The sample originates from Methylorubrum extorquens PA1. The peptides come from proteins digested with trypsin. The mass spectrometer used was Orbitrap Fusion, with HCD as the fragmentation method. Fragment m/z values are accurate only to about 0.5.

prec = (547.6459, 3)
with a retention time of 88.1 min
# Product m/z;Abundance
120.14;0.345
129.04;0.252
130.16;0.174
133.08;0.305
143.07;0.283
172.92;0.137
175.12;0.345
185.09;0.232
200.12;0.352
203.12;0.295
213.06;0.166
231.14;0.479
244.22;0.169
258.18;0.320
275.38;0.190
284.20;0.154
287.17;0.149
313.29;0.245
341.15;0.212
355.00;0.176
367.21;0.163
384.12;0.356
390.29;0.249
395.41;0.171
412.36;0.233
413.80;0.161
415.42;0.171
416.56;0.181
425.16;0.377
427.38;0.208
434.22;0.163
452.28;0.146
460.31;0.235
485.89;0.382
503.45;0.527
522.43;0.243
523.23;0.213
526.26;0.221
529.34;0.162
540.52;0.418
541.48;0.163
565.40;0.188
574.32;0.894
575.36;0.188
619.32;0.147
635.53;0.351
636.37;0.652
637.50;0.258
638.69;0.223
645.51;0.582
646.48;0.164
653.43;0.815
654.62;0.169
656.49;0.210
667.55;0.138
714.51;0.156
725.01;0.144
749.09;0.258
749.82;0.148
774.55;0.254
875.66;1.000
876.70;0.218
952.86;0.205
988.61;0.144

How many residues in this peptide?
Its length is 15 residues.

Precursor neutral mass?
The calculation (m/z − 1.00728) × 3 returns 1639.916 Da.

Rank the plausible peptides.
1. QVLAQLITEAALDQK | 99%

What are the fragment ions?
y8	875.66
y5	574.32
b6	653.43
y6	645.51
y4	503.45
b5	540.52
b7(2+)	384.12
a2	200.12
b6-H2O	635.53
y7	774.55
y3	390.29
a3	313.29
b5-H2O	522.43
b4	412.36
y8 M+1	876.70
y2	275.38
y5 M+1	575.36
b4-NH3	395.41
b6 M+1	654.62
y6 M+1	646.48
b5 M+1	541.48
y9	988.61

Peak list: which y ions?
y2, y3, y4, y5, y6, y7, y8 and y9.